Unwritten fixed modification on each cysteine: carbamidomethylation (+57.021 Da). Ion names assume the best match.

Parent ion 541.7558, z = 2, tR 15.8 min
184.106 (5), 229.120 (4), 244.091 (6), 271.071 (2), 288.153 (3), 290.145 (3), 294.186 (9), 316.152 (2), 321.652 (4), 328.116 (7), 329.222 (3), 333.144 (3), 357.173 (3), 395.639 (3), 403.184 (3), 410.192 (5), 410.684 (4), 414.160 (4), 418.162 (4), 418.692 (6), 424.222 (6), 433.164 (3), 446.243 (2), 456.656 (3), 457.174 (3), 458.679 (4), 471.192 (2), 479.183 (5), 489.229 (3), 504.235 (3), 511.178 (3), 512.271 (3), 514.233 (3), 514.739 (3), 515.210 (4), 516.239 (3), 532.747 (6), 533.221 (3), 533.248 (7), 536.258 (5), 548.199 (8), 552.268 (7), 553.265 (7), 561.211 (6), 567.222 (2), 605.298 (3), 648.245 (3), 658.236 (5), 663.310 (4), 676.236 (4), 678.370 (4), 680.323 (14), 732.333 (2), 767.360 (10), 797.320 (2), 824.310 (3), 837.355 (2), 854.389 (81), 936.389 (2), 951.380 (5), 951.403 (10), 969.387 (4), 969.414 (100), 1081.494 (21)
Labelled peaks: y2 +FK 294.186, y4 +EE 552.268, y5 +Q 680.323, y6 +S 767.360, y7 +S 854.389, y8 +D 969.414, b2 +ID 229.120, b3 +S 316.152, b4 +S 403.184, b8 936.389, y5-NH3 663.310, y7-NH3 837.355, y7-H2O(2+) 418.692, y8-H2O 951.403, a3 288.153, precursor-H2O(2+) 532.747, precursor-NH3(2+) 533.248, int DSSQ 418.162
Suggested sequence: IDSSQEEFK
Confidence in the match: near certain, 99%
Modified residues: none | Calculated mass: 1081.4928 Da | Error: +3.9 ppm | Share of listed intensity explained: 59% | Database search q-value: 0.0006 | Observed mass: 1081.497 Da | Termini: one end was not made by the enzyme

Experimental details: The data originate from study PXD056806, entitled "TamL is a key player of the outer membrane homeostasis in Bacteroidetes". The sample originates from Flavobacterium johnsoniae. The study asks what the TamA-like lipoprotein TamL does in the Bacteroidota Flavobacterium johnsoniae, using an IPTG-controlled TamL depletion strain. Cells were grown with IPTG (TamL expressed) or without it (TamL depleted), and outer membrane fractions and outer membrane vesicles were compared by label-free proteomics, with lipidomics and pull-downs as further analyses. Sample conditions: medium: CYE medium. The digesting enzyme was trypsin. Instrument of acquisition: timsTOF Pro.